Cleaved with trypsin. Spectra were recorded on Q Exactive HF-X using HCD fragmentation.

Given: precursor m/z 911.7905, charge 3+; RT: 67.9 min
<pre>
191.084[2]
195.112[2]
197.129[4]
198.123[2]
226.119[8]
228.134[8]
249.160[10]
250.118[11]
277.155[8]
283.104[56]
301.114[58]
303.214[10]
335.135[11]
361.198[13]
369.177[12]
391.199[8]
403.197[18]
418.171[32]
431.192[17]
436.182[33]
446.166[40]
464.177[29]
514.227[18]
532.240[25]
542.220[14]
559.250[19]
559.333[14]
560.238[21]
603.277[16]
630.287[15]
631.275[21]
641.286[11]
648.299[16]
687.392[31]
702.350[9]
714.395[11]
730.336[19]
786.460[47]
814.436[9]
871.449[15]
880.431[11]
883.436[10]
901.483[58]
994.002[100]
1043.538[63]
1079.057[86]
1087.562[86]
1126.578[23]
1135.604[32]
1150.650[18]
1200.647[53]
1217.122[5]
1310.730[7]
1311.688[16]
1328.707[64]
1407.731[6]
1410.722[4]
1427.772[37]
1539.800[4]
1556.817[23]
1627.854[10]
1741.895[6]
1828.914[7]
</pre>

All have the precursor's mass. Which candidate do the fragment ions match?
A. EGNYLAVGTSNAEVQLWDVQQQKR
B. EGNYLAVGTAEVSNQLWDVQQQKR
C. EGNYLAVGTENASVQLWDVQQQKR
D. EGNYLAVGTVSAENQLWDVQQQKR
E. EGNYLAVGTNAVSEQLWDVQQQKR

Candidate A. The number of matched b and y ions is 24 for A, 17 for B, 19 for C, 17 for D and 17 for E.

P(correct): 0.99
Identified fragments: 228.134 -> int. VQ, 249.160 -> int. YL-CO, 277.155 -> int. YL, 283.104 -> b3-H2O, 301.114 -> b3, 303.214 -> y2, 335.135 -> int. GNY, 391.199 -> int. NYL, 436.182 -> a4, 446.166 -> b4-H2O, 464.177 -> b4, 559.250 -> b5-H2O, 559.333 -> y4, 560.238 -> b5-NH3, 630.287 -> b6-H2O, 631.275 -> b6-NH3, 648.299 -> b6, 687.392 -> y5, 714.395 -> y11²⁺, 730.336 -> b7-NH3, 786.460 -> y6, 814.436 -> y13²⁺, 871.449 -> y14²⁺, 901.483 -> y7, 994.002 -> y17²⁺, 1043.538 -> y18²⁺, 1079.057 -> y19²⁺, 1087.562 -> y8, 1135.604 -> y20²⁺, 1200.647 -> y9, 1217.122 -> y21²⁺, 1311.688 -> y10-NH3, 1328.707 -> y10, 1427.772 -> y11, 1539.800 -> y12-NH3, 1556.817 -> y12, 1627.854 -> y13, 1741.895 -> y14, 1828.914 -> y15